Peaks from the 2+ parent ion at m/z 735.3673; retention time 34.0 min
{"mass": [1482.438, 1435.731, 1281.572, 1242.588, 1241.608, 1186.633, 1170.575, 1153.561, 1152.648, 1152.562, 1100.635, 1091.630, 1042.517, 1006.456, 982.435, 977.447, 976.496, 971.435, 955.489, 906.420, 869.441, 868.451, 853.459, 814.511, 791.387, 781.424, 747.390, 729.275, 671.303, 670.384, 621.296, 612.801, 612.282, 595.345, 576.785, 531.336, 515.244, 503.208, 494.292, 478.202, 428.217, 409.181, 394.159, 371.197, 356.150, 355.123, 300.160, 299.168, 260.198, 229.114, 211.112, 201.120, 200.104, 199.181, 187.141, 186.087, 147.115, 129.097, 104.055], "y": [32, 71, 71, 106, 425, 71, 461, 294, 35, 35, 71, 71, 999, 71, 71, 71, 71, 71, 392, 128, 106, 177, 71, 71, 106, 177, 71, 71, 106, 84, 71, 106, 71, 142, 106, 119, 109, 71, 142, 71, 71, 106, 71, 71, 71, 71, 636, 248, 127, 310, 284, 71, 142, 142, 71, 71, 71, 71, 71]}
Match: (ac)-SVAQSSSWTSFLK
Confidence in the match: 99%
Not ruled out: nothing close
Modified residues: acetylation on the N-terminus
Monoisotopic mass: 1468.7198 Da
Error: +0.2 ppm
Intensity explained: 64%
Backbone bonds with an ion: 10 of 12
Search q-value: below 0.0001
Precursor neutral mass: 1468.720 Da
Residues whose order the peaks leave open: S1-V2, S10-F11
Peak identities: {"147.115": "y_1", "200.104": "int AQ", "201.120": "a_2", "211.112": "b_2-H2O", "229.114": "b_2", "260.198": "y_2", "300.160": "b_3", "428.217": "b_4", "494.292": "y_4", "515.244": "b_5", "576.785": "y_10-H2O^2+", "595.345": "y_5", "612.801": "y_11-NH3^2+", "671.303": "b_7-H2O", "781.424": "y_6", "868.451": "y_7", "955.489": "y_8", "1042.517": "y_9", "1152.562": "y_10-H2O", "1153.561": "y_10-NH3", "1170.575": "y_10", "1241.608": "y_11"}

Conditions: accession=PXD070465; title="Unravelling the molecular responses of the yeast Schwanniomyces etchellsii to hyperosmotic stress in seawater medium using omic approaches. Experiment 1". Sample details: organism: Schwanniomyces etchellsii; strain: CECT 11406; material: yeast cells. Digestion protease: trypsin. The instrument in this experiment was TripleTOF 6600+.